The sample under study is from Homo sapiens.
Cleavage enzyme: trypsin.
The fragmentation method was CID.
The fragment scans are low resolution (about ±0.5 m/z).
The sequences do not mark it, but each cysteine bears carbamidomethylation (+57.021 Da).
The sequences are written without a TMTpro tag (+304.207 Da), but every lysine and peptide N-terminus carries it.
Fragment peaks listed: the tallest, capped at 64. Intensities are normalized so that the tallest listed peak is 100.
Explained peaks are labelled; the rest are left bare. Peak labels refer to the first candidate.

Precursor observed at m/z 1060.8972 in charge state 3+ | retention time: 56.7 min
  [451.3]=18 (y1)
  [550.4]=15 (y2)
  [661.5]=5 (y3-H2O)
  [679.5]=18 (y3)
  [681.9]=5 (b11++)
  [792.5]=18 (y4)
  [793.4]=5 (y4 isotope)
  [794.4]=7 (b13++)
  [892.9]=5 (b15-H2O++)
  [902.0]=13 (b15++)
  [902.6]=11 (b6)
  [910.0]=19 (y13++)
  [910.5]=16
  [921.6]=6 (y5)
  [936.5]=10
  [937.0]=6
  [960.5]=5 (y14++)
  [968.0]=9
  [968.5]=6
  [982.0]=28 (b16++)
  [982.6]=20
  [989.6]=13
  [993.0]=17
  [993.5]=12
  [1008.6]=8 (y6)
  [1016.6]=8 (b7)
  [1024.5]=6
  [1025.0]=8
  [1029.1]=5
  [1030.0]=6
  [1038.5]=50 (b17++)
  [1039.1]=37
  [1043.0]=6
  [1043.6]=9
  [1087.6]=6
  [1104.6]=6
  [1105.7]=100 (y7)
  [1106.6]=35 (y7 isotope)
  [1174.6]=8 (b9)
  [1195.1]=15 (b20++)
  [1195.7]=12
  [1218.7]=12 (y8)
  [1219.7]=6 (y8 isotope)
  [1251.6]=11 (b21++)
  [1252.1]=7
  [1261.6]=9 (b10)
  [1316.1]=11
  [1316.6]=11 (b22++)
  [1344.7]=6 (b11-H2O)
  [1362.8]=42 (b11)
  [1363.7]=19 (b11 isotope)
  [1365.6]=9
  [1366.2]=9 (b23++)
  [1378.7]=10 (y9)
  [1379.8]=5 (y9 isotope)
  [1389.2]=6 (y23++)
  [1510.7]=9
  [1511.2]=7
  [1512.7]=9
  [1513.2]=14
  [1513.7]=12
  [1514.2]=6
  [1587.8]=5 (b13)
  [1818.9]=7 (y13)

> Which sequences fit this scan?
* VRPSTGNSASTPQSQCLPSEIEVK (secure, 99%)

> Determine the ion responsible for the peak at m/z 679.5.
m/z 679.5: y3, the last 3 residues (EVK), charge 1+.

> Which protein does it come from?
Anaphase-promoting complex subunit 7 (ANAPC7, Q9UJX3), residues 82 to 105.

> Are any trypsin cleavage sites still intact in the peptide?
Zero missed sites.